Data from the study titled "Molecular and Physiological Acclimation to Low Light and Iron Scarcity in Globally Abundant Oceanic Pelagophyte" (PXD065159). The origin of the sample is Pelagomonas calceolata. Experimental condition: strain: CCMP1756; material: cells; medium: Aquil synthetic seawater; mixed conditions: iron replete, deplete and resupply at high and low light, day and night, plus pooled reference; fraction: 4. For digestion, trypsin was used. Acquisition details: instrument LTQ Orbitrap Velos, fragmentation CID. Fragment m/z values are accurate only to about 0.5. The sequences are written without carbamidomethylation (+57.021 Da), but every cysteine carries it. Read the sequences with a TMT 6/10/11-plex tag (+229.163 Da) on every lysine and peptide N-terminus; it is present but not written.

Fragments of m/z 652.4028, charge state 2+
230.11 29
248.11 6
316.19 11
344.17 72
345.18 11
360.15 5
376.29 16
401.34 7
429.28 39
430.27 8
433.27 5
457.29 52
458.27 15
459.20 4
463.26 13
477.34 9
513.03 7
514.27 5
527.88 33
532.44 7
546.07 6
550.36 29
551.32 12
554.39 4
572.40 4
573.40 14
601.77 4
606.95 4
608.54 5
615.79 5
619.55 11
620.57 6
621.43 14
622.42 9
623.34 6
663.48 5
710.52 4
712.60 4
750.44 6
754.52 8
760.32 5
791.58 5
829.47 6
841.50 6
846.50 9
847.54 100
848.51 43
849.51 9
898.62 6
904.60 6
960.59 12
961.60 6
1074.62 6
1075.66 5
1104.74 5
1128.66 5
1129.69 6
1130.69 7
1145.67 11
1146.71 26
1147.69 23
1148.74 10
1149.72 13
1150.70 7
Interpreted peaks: 316.19 -> a1; 344.17 -> b1; 376.29 -> y1; 429.28 -> a2; 457.29 -> b2; 458.27 -> b2+i; 463.26 -> y2; 550.36 -> y3; 551.32 -> y3+i; 554.39 -> b3; 750.44 -> y5; 754.52 -> b5; 829.47 -> y6-H2O; 841.50 -> b6; 847.54 -> y6; 848.51 -> y6+i; 960.59 -> y7; 961.60 -> y7+i
Call: NLPTVSSK (prob. 99%)
Modified residues: only the fixed ones
Precursor error: -0.2 ppm
Explained intensity: 53%
Bonds covered: 6 of 7
Source protein: Uncharacterized protein (PECAL_4P07020, A0A8J2STP2)